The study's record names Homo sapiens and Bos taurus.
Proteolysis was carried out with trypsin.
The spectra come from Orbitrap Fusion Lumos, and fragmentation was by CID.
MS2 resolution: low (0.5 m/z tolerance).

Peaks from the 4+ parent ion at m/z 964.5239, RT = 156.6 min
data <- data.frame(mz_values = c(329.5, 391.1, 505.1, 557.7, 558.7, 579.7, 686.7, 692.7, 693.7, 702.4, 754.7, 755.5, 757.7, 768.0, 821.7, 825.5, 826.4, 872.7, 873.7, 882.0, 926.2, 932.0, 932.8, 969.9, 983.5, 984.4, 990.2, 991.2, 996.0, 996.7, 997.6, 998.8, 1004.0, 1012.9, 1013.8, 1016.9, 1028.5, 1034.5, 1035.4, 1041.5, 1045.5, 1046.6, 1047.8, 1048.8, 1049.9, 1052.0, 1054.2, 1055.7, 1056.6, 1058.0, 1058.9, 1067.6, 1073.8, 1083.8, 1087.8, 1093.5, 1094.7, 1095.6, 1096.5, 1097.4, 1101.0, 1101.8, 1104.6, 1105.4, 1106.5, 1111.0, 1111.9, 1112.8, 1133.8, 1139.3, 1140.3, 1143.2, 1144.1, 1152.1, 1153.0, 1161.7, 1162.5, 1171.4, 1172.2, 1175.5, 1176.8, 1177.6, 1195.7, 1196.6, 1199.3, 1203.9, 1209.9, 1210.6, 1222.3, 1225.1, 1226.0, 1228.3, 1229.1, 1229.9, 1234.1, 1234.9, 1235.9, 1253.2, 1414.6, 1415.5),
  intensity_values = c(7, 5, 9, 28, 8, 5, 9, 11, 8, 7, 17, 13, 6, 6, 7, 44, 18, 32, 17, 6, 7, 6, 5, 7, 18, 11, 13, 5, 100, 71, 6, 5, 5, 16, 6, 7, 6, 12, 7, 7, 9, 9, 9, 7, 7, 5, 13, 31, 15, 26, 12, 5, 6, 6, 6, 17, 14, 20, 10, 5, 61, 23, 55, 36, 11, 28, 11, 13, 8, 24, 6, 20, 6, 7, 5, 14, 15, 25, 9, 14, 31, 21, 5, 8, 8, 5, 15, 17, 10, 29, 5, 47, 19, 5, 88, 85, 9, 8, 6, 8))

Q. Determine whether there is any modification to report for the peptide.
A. Modified: yes (a TMT 6/10/11-plex tag on the N-terminus, a TMT 6/10/11-plex tag on K9 and a TMT 6/10/11-plex tag on K20).

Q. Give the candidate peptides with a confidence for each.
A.
  [+229.1629]-VIDEANSSK[+229.1629]MDLESQIESLK[+229.1629]EELGFLSR [0.95]

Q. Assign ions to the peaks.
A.
- 996.0: y(22)(3+)
- 1104.6: y(17)(2+)
- 983.5: y(15)(2+)
- 754.7: y(11)(2+)
- 1161.7: y(18)(2+)
- 1045.5: b(8)
- 1047.8: y(16)(2+)
- 1028.5: b(8)-17

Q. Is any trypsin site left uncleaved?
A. 2, located after K9 and K20.